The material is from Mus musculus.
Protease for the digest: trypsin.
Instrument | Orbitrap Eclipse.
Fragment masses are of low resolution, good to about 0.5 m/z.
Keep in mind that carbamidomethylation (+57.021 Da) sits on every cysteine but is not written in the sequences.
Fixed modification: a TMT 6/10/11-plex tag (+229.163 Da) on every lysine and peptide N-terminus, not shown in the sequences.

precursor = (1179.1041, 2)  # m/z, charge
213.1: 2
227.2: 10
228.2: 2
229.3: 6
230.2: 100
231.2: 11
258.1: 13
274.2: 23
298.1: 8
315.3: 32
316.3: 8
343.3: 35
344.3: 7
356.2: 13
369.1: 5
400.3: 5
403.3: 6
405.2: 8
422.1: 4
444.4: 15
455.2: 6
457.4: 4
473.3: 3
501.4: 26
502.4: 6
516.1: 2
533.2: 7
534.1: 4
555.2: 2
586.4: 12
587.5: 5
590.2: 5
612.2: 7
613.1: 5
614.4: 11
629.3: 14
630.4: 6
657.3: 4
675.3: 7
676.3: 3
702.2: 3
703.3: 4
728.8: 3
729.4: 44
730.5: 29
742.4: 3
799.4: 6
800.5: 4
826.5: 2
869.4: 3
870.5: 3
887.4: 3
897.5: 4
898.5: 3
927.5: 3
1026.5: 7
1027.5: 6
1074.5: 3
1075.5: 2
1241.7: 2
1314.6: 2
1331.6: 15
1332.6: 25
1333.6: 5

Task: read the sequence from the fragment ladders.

Precursor m/z 1179.1041, charge 2+, neutral mass 2356.194 Da.

y series read C-terminus first; origin at water plus a proton (19.018):
y2 274.2: +255.2 = a gap, perhaps R + V
y3 403.3: +129.1 = E
y5 629.3: +226.0 = a gap, perhaps E + P, or L/I + L/I
y6 742.4: +113.1 = L/I
y7 799.4: +57.0 = G
y8 927.5: +128.1 = Q
y9 1074.5: +147.0 = F
y11 1331.6: +257.1 = a gap, perhaps A + W, or C(+57.02) + P, or E + Q, or R + T
Remaining mass between the last y ion and MH+: 1025.6 = an open gap

b series (read from the N-terminus; start 1.007, a proton):
b1 343.3: +342.3 = L/I with the terminal +229.16
b2 444.4: +101.1 = T
b3 501.4: +57.0 = G
b4 614.4: +113.0 = L/I
b5 729.4: +115.0 = D
b6 826.5: +97.1 = P
b7 897.5: +71.0 = A
b8 1026.5: +129.0 = E

Together the steps give LTGLDPAE[257.1 Da]FQGL[226.0 Da]E[255.2 Da], with each open stretch written as its mass. Each L may be isoleucine.

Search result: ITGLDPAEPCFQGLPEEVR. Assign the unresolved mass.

257.1: PC[Carbamidomethyl], 257.083 by calculation
226.0: PE, 226.095 by calculation
255.2: VR, 255.170 by calculation
Its calculated mass is 2356.194 Da, and the precursor gives 2356.194.

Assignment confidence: 0.99
Peak assignments: 274.2 (y2+) | 315.3 (a1+) | 343.3 (b1+) | 403.3 (y3+) | 444.4 (b2+) | 473.3 (a3+) | 501.4 (b3+) | 502.4 (b3+ 13C) | 586.4 (a4+) | 614.4 (b4+) | 629.3 (y5+) | 630.4 (y5+ 13C) | 729.4 (b5+) | 742.4 (y6+) | 799.4 (y7+) | 826.5 (b6+) | 869.4 (a7+) | 897.5 (b7+) | 927.5 (y8+) | 1026.5 (b8+) | 1027.5 (b8+ 13C) | 1074.5 (y9+) | 1075.5 (y9+ 13C) | 1314.6 (y11-NH3+) | 1331.6 (y11+)